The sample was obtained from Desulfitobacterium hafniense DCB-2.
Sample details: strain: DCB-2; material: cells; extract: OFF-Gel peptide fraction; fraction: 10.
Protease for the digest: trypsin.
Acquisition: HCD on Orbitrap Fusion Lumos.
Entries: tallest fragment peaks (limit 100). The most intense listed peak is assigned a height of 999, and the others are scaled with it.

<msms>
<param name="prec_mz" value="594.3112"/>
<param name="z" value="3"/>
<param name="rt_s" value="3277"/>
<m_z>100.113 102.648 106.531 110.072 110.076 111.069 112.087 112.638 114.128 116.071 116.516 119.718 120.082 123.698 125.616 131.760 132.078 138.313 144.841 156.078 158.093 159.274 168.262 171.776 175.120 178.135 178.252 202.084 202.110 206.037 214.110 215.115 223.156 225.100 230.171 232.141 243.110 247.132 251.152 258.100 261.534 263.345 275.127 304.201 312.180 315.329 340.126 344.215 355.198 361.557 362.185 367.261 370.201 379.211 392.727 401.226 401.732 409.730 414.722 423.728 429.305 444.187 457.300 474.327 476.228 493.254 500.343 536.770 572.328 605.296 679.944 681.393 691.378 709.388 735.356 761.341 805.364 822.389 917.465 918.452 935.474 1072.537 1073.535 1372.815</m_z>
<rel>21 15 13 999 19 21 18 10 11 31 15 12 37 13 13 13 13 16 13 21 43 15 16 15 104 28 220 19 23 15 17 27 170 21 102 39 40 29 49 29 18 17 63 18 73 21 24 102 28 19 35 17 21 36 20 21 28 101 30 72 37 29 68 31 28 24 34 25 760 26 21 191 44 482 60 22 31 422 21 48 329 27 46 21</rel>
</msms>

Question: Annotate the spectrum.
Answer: y1 at 175.12 | y2 at 232.14 | y3 at 379.21 | y4 at 493.25 | y4^2+ at 247.13 | y6 at 735.36 | y7 at 822.39 | y8 at 935.47 | y9 at 1072.54 | y9^2+ at 536.77 | y10^2+ at 605.30 | b1 at 344.22 | b2 at 457.30 | b3 at 572.33 | b4 at 709.39 | b4^2+ at 355.20 | b5^2+ at 423.73 | y1-NH3 at 158.09 | y2-NH3 at 215.12 | y3-NH3 at 362.19 | y4-NH3 at 476.23 | y7-NH3 at 805.36 | y8-H2O at 917.47 | y8-NH3 at 918.45 | b4-H2O at 691.38 | b5-H2O^2+ at 414.72 | a2 at 429.31 | a4 at 681.39 | int(SN) at 202.08 | int(HI-CO) at 223.16 | int(NQ) at 243.11 | int(HI) at 251.15 | int(HH) at 275.13 | int(SNQN) at 444.19 | immonium H at 110.07 | immonium R-NH3 at 112.09 | immonium F at 120.08 | whole tag at 230.17

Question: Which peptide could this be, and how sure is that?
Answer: (+229.16)-NLDHHISNQNFGR
Conf.: very high, 99%
Other contenders: none